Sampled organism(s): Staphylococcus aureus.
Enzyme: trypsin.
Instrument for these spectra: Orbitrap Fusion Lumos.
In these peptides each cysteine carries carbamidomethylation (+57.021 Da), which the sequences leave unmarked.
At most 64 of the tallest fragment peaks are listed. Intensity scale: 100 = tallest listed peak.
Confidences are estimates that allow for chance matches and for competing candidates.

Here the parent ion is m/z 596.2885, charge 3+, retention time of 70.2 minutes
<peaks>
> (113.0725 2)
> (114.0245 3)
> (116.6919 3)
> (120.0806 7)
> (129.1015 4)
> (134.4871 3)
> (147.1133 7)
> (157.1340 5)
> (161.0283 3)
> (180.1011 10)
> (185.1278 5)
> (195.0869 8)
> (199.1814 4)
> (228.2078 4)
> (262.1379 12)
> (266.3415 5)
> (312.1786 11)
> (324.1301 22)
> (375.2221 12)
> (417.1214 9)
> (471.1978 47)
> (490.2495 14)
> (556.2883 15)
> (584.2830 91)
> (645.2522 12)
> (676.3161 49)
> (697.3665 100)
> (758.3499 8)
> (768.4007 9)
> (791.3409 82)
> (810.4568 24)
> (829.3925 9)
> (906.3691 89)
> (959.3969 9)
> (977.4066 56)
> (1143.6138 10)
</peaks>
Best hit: GHEFIILADN[Deamidated]GEDLDK
Assignment confidence: confident
Could also be: -
Modified residues: deamidation on N10; Formula: C78H119N19O29; Error: +0.9 ppm; Share of listed intensity explained: 86%; Observed mass: 1785.844 Da; Order not shown by the fragments: G1-H2, G11-E12
Marked peaks:
| m/z | ion |
|---|---|
| 120.0806 | F immonium |
| 129.1015 | y1-H2O+ |
| 147.1133 | y1+ |
| 157.1340 | internal LA-CO |
| 185.1278 | internal LA |
| 195.0869 | b2+ |
| 262.1379 | y2+ |
| 324.1301 | b3+ |
| 375.2221 | y3+ |
| 471.1978 | b4+ |
| 490.2495 | y4+ |
| 556.2883 | a5+ |
| 584.2830 | b5+ |
| 676.3161 | y6+ |
| 697.3665 | b6+ |
| 791.3409 | y7+ |
| 810.4568 | b7+ |
| 906.3691 | y8+ |
| 959.3969 | y9-H2O+ |
| 977.4066 | y9+ |